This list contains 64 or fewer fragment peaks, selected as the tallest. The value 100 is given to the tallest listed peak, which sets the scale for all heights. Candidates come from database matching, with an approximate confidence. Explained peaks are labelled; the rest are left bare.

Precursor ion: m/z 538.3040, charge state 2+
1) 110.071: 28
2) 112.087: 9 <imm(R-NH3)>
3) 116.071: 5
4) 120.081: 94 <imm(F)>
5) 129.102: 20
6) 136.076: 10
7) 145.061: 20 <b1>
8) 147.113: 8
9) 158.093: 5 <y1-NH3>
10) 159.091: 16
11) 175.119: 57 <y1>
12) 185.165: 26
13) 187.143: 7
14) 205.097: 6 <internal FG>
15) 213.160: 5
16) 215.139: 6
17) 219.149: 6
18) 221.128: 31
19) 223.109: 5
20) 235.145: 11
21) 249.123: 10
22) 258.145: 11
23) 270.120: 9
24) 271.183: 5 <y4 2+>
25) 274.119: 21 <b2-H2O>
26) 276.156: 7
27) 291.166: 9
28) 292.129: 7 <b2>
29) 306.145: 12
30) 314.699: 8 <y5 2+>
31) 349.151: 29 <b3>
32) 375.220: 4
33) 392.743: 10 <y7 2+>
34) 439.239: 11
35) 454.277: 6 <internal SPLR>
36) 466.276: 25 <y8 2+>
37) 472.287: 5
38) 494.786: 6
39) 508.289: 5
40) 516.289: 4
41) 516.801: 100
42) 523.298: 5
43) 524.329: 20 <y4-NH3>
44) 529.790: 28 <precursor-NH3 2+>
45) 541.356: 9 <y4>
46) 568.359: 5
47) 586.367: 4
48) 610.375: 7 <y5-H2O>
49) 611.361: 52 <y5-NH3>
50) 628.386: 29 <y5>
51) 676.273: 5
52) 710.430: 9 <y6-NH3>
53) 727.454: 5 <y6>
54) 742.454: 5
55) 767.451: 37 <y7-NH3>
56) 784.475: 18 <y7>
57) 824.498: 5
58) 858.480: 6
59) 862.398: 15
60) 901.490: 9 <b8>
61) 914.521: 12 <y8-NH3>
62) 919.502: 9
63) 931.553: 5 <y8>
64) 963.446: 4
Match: (carb)-TFGVSPLRR
ID confidence: 90%
Formula: C47H78N16O13 | Monoisotopic mass: 1074.5934 Da | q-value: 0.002 | Measured neutral mass: 1074.593 Da

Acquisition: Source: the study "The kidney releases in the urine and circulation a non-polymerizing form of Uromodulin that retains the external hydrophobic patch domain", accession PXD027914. The sample comes from Homo sapiens. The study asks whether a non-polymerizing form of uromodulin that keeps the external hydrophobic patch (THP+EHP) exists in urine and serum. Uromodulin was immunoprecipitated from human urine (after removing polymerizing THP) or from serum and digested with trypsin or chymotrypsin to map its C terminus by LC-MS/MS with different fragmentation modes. Sample details: material: urine; method: Orbitrap Exploris 480, FAIMS 3 compensation voltages, 180 min gradient. Proteins were digested with trypsin. Fragmented using HCD.